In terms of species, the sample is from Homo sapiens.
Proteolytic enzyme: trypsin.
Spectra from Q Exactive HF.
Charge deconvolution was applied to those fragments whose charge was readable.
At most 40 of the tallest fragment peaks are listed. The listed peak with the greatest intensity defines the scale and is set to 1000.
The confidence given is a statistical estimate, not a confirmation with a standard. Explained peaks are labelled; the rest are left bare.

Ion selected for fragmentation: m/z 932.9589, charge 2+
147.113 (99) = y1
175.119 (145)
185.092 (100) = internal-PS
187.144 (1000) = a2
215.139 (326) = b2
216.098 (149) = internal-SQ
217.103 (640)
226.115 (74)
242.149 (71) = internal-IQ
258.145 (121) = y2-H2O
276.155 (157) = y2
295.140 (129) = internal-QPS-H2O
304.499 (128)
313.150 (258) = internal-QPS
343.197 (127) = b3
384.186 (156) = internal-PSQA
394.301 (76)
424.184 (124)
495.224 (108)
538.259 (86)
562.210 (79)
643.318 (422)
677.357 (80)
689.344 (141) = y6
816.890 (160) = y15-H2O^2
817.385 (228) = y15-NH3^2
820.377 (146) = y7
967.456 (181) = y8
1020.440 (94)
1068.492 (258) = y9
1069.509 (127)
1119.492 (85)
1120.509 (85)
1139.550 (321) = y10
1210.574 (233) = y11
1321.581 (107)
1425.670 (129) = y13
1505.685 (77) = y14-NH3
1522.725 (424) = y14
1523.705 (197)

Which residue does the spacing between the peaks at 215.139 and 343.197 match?
The spacing of 128.058 matches glutamine (Q), whose residue mass is 128.059.

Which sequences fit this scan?
TIQPSQAATFMNDAIEK (99%)